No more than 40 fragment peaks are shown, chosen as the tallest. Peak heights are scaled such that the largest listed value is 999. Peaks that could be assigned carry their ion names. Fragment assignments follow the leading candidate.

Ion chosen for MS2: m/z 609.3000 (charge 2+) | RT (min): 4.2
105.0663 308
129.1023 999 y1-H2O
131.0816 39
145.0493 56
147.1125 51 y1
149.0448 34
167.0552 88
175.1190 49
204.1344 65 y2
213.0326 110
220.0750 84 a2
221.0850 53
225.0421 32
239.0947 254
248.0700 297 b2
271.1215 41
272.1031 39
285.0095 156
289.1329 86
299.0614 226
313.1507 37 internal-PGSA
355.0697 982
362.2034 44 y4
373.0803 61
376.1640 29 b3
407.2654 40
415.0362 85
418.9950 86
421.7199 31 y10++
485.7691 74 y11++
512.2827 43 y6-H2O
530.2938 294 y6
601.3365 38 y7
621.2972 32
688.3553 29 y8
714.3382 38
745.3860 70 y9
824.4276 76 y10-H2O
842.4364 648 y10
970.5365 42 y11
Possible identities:
- SC(cam)KPGSAPAGTGK [0.99]
Modified residues: carbamidomethylation on C2
Molecular formula: C49H84N16O18S
Calculated mass: 1216.5870 Da
Precursor mass error: -1.3 ppm
Explained intensity: 50%
Backbone bonds with an ion: 9 of 12
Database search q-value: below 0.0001
Protein match: C-type lectin domain-containing protein (CHLRE_16g658800v5, A0A2K3CTD2)
Position in protein: 329-341
Measured neutral mass: 1216.585 Da

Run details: Species sampled: Chlamydomonas reinhardtii. Sample details: strain: 21gr (CC-1690, mt+); genotype: wild type; material: cilia. Proteolytic enzyme: trypsin. MS/MS on Q Exactive HF, fragmentation by HCD.